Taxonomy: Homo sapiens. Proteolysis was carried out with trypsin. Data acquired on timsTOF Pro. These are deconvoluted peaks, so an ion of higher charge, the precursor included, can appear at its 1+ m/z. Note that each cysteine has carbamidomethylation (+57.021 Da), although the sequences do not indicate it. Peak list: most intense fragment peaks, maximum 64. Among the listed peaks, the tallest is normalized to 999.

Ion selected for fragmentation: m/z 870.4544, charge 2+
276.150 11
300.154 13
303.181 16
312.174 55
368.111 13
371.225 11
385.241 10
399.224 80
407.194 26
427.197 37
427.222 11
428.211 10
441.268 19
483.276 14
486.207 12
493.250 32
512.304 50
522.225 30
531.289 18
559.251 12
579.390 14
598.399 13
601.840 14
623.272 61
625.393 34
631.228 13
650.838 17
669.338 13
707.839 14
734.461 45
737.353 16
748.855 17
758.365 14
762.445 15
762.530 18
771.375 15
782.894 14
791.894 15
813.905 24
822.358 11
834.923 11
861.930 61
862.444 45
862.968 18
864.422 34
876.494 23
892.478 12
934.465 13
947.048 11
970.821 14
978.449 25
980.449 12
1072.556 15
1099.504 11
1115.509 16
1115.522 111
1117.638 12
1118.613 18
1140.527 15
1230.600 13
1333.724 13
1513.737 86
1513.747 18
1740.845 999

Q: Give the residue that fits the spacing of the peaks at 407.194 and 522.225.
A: A residue mass of 115.027, that of aspartate (D), matches the observed gap of 115.031.

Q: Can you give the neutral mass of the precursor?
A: Evaluating 2 × (m/z − 1.00728) gives 1738.894 Da.

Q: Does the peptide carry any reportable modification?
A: No, none to report.

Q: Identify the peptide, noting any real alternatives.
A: LLVDAIHNQLTDMEK (0.99)

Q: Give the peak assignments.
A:
* 276.15 = y2 +EK
* 407.19 = y3 +M
* 522.23 = y4 +D
* 623.27 = y5 +T
* 864.42 = y7 +QL
* 978.45 = y8 +N
* 1115.51 = y9 +H
* 707.84 = y12(2+) +DAI
* 1513.74 = y13 +V
* 813.91 = y14(2+) +L
* 441.27 = b4
* 512.30 = b5 +A
* 625.39 = b6 +I
* 762.45 = b7 +H
* 876.49 = b8 +N
* 1117.64 = b10 +QL
* 1333.72 = b12 +TD
* 748.86 = y13-NH3(2+)
* 734.46 = a7
* 861.93 = prec-NH3(2+)
* 300.15 = internal DAI
* 399.22 = internal LVDA
* 493.25 = internal IHNQ

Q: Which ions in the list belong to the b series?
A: b4, b5, b6, b7, b8, b10 and b12.